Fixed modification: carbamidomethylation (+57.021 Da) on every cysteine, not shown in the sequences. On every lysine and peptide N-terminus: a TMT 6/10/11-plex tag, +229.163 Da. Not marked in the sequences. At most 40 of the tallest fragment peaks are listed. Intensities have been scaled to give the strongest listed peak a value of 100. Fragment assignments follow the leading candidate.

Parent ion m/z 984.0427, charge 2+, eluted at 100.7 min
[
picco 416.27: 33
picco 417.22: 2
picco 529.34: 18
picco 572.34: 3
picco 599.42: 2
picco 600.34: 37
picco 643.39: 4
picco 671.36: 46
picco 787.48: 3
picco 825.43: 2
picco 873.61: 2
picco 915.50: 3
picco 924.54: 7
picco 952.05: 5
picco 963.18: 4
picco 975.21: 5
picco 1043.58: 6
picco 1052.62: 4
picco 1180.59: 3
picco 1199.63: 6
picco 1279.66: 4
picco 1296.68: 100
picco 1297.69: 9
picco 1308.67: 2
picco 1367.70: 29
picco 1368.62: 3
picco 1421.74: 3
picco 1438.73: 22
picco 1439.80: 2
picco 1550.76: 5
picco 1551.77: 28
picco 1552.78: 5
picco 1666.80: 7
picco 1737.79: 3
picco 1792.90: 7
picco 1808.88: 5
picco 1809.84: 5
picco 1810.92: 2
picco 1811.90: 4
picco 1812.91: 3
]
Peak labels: {"y3 +LER": 417.22, "y6 +QLE": 787.48, "y7 +Q": 915.50, "y8 +Q": 1043.58, "y10 +GV": 1199.63, "y11 +P": 1296.68, "y12 +A": 1367.70, "y13 +A": 1438.73, "y14 +L": 1551.77, "y15 +D": 1666.80, "b2 +AD": 416.27, "b3 +L": 529.34, "b4 +A": 600.34, "b5 +A": 671.36, "b7 +PG": 825.43, "b8 +V": 924.54, "b9 +Q": 1052.62, "b10 +Q": 1180.59, "b11 +Q": 1308.67, "b13 +LE": 1550.76, "b15 +LE": 1792.90, "y11-NH3": 1279.66, "a4": 572.34, "a5": 643.39, "p-H2O^2": 975.21, "y11 13C": 1297.69, "y12 13C": 1368.62, "y13 13C": 1439.80, "y14 13C": 1552.78}
Peptide: ADLAAPGVQQQLELER (confidence 99%)
Modified residues: only the fixed ones
Chemical formula: C82[13C]4H144N23[15N]O28
Calculated monoisotopic mass: 1966.0686 Da
Backbone bonds with an ion: 13 of 15
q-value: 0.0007
Cleavage: one end was not made by the enzyme

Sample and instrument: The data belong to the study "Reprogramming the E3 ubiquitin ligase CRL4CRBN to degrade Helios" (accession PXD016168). Origin (species): Homo sapiens. Conditions of this sample: run type: fraction series; strain: Jurkat; material: cells; health: T-cell acute lymphoblastic leukemia cell line; time: 4 hours; tmt channels: vehicle (DMSO) x3, ALV1 1 µM, ALV2 1 µM; fraction: 5. Enzymatic digestion was performed using trypsin. Fragmentation by CID; spectra measured on Orbitrap Fusion Lumos. Fragment tolerance: 0.5 m/z.